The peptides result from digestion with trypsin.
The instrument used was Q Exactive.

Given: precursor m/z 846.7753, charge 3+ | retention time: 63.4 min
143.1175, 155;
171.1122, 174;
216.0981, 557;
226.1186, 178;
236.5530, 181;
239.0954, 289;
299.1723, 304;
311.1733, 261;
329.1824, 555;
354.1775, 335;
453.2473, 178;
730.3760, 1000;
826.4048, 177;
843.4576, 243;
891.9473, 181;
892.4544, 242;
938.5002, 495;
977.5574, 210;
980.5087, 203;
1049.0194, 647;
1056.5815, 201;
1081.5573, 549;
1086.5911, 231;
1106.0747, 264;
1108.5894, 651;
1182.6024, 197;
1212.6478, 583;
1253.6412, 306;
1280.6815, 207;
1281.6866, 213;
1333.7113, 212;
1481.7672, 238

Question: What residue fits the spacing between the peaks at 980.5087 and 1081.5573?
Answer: The interval measures 101.0486 and matches threonine (T), residue mass 101.0477.

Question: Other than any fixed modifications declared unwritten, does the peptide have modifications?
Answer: Nope.

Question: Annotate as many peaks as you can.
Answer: y6 (730.3760); y8 (980.5087); y9 (1081.5573); y10 (1182.6024); y11 (1253.6412); y13 (1481.7672); y16²⁺ (891.9473); y20²⁺ (1049.0194); y23²⁺ (1212.6478); b2 (216.0981); b3 (329.1824); b9 (843.4576); b3-H2O (311.1733); int LG-CO (143.1175); int LG (171.1122); int TTHL (453.2473); y16²⁺ isotope (892.4544)

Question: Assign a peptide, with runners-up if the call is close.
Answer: NTLLGTGVSDVDLATTHLPEETVR - almost certain, 99%

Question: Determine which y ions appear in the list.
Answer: y6, y8, y9, y10, y11, y13, y16, y20 and y23.

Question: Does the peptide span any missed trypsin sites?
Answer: No.